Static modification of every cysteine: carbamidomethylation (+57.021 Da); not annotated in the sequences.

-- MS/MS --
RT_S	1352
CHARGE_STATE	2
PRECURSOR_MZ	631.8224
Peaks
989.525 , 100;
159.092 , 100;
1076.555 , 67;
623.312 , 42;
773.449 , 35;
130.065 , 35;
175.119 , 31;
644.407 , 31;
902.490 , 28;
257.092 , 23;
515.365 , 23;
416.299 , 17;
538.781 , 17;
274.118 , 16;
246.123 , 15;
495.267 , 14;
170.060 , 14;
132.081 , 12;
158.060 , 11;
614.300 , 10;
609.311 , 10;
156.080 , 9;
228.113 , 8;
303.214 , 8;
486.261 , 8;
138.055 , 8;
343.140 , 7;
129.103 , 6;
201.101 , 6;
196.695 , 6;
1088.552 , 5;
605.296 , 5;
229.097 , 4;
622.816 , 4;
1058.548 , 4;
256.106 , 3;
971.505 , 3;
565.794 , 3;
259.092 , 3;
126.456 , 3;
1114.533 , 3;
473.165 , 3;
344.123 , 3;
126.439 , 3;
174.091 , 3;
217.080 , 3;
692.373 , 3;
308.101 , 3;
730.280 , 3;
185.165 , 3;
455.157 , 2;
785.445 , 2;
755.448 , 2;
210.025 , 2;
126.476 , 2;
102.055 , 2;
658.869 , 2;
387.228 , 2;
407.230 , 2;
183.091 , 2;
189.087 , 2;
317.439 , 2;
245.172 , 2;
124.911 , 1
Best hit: WSSEEEVLKR
Match confidence: 0.99
PTMs: none; Mass error: -0.0 ppm; Matched intensity: 72%; From protein: aldehyde dehydrogenase (NAD(+)) (SMACR_07270, A0A8S8ZUA3); Organism: Sordaria macrospora; Neutral mass: 1261.630 Da; Residues whose order the peaks leave open: none
Ion assignments: imm. E 102.06, imm. W 159.09, y(1) 175.12, SE-CO internal 189.09, SE internal 217.08, a(2) 246.12, b(2)-H2O 256.11, EE internal 259.09, b(2) 274.12, y(2) 303.21, b(3)-H2O 343.14, y(6)++ 387.23, y(3) 416.30, y(8)-H2O++ 486.26, y(8)++ 495.27, y(4) 515.37, y(9)++ 538.78, precursor-H2O++ 622.82, precursor-NH3++ 623.31, y(5) 644.41, y(6) 773.45, y(7) 902.49, y(8)-H2O 971.51, y(8) 989.53, y(9)-H2O 1058.55, y(9) 1076.56

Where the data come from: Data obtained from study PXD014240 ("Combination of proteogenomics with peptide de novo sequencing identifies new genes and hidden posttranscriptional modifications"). The sample analysed here came from Sordaria macrospora. The sample: strain: R19027 (wild type); genotype: wild type; genome: PRJNA391581; material: mycelium; time: 7 days; medium: BMM liquid medium; method: trypsin digestion, pH 8. The protease here was trypsin.